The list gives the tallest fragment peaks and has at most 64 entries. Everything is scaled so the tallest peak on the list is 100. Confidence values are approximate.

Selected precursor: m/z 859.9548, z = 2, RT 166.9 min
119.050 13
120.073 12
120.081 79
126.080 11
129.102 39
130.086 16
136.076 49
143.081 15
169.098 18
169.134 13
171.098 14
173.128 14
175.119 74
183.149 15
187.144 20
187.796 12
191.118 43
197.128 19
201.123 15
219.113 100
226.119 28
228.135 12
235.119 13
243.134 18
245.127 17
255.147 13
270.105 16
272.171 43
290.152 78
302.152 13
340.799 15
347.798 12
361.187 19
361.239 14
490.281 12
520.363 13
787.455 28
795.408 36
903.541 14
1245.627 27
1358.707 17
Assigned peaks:
  219.113 b2
  120.081 immonium F
  290.152 b3
  175.119 y1
  191.118 a2
  787.455 y6
  1245.627 y10
  361.187 b4
  1358.707 y11
  143.081 internal AA
Top candidate: AFAAIDEVDKTHFVR (0.80)
Measured neutral mass: 1717.895 Da

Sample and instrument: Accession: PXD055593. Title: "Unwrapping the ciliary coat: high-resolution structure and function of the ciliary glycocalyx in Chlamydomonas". Sampled organism(s): Chlamydomonas reinhardtii. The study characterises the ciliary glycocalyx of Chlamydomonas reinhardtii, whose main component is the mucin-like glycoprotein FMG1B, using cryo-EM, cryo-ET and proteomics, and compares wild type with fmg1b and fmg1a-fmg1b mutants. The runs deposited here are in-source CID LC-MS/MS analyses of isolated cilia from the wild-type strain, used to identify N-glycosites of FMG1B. Peptides were generated by digestion with trypsin. The fragmentation method was HCD, and the measurements were made on Q Exactive HF.